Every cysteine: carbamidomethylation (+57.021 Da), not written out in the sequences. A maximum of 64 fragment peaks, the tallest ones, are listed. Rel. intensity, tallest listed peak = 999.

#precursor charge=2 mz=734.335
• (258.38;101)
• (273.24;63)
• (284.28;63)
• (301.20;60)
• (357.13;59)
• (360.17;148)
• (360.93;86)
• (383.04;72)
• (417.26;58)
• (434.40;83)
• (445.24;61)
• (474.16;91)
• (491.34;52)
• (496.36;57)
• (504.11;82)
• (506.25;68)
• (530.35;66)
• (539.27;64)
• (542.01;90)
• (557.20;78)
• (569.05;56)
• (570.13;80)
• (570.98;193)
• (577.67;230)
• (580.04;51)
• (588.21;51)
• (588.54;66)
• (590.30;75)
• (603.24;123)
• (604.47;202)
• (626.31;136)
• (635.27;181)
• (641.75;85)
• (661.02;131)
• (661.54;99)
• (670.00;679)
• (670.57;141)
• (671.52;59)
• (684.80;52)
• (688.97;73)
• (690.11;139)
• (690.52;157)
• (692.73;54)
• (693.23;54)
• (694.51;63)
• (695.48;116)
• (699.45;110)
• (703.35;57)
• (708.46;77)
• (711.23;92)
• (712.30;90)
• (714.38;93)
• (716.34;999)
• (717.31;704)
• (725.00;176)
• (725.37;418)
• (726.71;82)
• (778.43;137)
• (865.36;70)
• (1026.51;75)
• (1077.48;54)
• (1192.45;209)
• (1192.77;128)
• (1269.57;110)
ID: VVDAGAQHSPDDEK, probability 0.99
Theoretical neutral mass: 1466.6638 Da; Cleavages seen: 10 of 13; Neutral mass: 1466.655 Da; Stretches of unproven order: A4-G5, A6-H8
What each peak is: 357.13 a4, 506.25 y4, 577.67 y11++, 603.24 y5, 635.27 y12++, 661.54 b13++, 684.80 y13++, 690.52 y6, 725.37 precursor-H2O++, 778.43 b8, 865.36 b9, 1026.51 y9, 1077.48 b11, 1192.45 b12, 1269.57 y12

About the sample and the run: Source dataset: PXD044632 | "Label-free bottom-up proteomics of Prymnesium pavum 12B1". Sampled organism(s): Prymnesium parvum. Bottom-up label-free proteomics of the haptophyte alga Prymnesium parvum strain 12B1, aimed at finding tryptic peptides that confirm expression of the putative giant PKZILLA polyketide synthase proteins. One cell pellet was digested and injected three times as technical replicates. Digestion enzyme: trypsin. Data were collected with CID fragmentation on Orbitrap Fusion. Fragment masses are of low resolution, good to about 0.5 m/z.